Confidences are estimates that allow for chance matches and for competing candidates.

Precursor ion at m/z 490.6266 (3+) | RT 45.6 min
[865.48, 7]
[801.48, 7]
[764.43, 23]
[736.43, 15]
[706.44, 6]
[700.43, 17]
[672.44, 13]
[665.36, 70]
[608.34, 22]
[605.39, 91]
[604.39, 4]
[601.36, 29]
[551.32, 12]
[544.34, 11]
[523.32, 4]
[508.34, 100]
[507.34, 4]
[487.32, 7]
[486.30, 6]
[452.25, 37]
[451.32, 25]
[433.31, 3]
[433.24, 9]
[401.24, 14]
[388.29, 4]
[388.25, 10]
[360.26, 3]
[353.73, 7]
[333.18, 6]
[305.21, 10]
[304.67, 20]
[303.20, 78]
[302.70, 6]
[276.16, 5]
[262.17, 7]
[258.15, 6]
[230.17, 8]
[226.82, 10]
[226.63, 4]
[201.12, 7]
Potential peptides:
  [+304.2071]-M[+15.9949]VGGVTPGK[+304.2071] (0.99)
Modified residues: a TMTpro tag on the N-terminus, oxidation on M1 and a TMTpro tag on K9
Calculated mass: 1468.8569 Da
Precursor mass error: +0.7 ppm
Share of listed intensity explained: 82%
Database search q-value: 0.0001
Protein's organism: Bdellovibrio bacteriovorus
Observed mass: 1468.858 Da
Peak annotations: 201.12 int(VT); 258.15 int(GVT); 303.20 y3++; 305.21 intact tag; 353.73 y4++; 433.31 y1-H2O; 451.32 y1; 452.25 b1; 487.32 b2-CH4SO; 508.34 y2; 523.32 a2; 544.34 b3-CH4SO; 551.32 b2; 601.36 b4-CH4SO; 605.39 y3; 608.34 b3; 665.36 b4; 700.43 b5-CH4SO; 706.44 y4; 736.43 a5; 764.43 b5; 801.48 b6-CH4SO; 865.48 b6

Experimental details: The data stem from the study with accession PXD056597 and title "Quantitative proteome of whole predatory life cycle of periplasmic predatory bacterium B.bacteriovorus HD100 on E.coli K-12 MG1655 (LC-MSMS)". Species sampled: Bdellovibrio bacteriovorus HD100. Sample conditions: strain: HD100 and K-12 MG1655; material: cell pellet; genotype: wild type; medium: Ca/HEPES buffer. Digestion was done with trypsin. The spectra were recorded on Orbitrap Fusion Lumos.